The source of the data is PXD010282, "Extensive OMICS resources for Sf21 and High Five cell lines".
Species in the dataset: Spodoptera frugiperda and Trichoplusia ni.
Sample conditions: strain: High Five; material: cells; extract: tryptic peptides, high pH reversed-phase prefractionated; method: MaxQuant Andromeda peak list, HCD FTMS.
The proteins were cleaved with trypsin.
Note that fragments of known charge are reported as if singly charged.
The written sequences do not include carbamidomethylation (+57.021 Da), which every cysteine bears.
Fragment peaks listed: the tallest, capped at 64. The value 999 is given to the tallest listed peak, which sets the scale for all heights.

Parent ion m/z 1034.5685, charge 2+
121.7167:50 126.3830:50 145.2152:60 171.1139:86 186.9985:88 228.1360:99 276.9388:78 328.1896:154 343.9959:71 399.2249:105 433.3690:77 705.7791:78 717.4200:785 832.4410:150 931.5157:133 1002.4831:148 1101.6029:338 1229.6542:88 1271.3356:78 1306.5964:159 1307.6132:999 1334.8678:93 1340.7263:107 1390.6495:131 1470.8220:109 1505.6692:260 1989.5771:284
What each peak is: 717.42 -> y7, 832.44 -> y8, 931.52 -> y9, 1101.60 -> y11, 1229.65 -> y12, 1470.82 -> y14, 228.14 -> b2, 1340.73 -> y13-NH3, 328.19 -> int IVD
Call: LNLGEAIQQGIVDPSSTVVK (0.90)
Elemental formula: C90H154N24O31
Matched intensity: 40%
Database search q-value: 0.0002
Organism: Trichoplusia ni
Order taken from the database: L1-N2, L3-A6, I7-Q8, G10-I11, P14-K20